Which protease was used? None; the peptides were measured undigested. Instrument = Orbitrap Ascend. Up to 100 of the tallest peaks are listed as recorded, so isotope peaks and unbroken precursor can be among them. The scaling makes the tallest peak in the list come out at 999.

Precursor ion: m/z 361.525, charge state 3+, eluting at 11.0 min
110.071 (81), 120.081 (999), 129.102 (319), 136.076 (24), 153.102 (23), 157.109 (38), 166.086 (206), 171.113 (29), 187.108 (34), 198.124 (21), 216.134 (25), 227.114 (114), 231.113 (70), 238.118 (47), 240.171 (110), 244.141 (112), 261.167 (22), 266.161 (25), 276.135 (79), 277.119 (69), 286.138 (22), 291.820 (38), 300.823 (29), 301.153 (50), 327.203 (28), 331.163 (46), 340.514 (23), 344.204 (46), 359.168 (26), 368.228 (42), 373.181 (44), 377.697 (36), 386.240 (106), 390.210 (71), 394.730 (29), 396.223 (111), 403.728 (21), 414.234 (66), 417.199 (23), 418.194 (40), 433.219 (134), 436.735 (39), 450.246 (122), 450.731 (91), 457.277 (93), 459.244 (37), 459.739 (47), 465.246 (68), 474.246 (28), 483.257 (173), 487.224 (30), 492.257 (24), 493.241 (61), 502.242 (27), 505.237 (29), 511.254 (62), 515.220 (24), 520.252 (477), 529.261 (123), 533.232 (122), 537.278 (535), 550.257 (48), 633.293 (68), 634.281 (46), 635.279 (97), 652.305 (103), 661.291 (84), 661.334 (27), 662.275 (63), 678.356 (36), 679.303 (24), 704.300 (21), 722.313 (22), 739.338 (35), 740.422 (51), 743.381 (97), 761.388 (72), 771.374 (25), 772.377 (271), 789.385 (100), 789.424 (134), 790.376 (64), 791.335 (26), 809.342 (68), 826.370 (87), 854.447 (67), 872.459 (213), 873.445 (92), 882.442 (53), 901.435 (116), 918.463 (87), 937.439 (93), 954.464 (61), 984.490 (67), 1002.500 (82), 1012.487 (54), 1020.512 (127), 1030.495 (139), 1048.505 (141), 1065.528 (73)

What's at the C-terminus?
Phenylalanine, F.

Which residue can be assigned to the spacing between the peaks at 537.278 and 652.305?
The separation is 115.027, consistent with aspartate (D) at residue mass 115.027.

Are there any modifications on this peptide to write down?
No.

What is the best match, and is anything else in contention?
KKSSDSRQF [99%]

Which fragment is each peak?
120.08: immonium F, 129.10: b2²⁺, 166.09: y1, 216.13: b4²⁺, 240.17: b2-NH3, 244.14: SR internal, 276.14: y2-H2O, 277.12: y2-NH3, 327.20: b3-NH3, 359.17: DSR internal, 414.23: b4-NH3, 418.19: KSSD internal, 433.22: y3-NH3, 450.25: y3, 450.73: b8-NH3²⁺, 459.24: b8²⁺, 487.22: DSRQ internal, 520.25: y4-NH3, 529.26: b5-NH3, 537.28: y4, 635.28: y5-NH3, 652.31: y5, 722.31: y6-NH3, 739.34: y6, 789.42: b7, 809.34: y7-NH3, 826.37: y7, 937.44: y8-NH3, 954.46: y8

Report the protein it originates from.
ATP-dependent RNA helicase DDX18 (DDX18, Q9NVP1), residues 660 to 668.

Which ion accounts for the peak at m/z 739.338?
m/z 739.338 is assigned as y6, that is, the last 6 residues (SDSRQF), charge 1+.

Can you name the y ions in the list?
y1, y3, y4, y5, y6, y7 and y8.